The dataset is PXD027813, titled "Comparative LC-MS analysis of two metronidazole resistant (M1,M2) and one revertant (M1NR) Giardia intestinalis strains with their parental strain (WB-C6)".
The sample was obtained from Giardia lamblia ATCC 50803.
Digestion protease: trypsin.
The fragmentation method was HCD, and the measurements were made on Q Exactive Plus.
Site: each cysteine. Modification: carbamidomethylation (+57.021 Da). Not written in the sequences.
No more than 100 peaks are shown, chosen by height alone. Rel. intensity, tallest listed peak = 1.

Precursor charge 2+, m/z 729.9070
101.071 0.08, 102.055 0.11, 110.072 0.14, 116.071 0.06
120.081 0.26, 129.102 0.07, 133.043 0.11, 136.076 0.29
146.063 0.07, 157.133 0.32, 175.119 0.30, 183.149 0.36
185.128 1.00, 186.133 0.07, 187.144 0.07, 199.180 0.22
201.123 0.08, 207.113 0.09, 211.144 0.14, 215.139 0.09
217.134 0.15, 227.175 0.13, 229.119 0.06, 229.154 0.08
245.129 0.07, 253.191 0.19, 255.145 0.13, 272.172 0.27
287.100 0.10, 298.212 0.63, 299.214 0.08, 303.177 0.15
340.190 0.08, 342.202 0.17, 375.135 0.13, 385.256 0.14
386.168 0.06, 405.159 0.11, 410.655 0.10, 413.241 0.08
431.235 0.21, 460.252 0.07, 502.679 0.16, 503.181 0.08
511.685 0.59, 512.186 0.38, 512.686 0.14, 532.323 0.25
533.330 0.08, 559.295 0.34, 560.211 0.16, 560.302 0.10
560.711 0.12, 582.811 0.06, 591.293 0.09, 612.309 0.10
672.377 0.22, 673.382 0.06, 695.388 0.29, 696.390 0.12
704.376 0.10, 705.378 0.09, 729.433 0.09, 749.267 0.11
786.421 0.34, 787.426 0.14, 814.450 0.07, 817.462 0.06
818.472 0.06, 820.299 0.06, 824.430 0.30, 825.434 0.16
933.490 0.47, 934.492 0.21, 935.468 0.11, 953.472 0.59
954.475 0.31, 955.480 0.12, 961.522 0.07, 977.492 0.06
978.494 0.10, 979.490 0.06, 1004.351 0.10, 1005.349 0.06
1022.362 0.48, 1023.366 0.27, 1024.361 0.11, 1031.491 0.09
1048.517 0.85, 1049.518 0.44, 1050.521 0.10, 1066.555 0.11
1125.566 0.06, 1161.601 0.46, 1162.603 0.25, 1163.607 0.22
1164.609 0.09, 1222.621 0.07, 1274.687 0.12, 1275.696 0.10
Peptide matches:
- IALLDFNLQQQR - confident, 99%
Error: +0.3 ppm
Intensity explained: 44%
Bonds covered: 10 of 11
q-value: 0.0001
From protein: T-complex protein 1 subunit alpha (GL50803_0091919, E2RTR0)
Protein positions: 235-246
Residues the ladder does not order: I1-A2
Interpreted peaks:
- 175.119: y1
- 303.177: y2
- 431.235: y3
- 559.295: y4
- 672.377: y5
- 786.421: y6
- 933.490: y7
- 1048.517: y8
- 1161.601: y9
- 1274.687: y10
- 185.128: b2
- 298.212: b3
- 1031.491: y8-NH3
- 157.133: a2
- 342.202: internal LLD
- 413.241: internal ALLD
- 101.071: imm(Q)
- 120.081: imm(F)
- 186.133: b2 13C
- 299.214: b3 13C
- 560.302: y4 13C
- 673.382: y5 13C
- 787.426: y6 13C
- 934.492: y7 13C
- 1049.518: y8 13C
- 1050.521: y8 13C2
- 1162.603: y9 13C
- 1163.607: y9 13C2
- 1164.609: y9 13C3
- 1275.696: y10 13C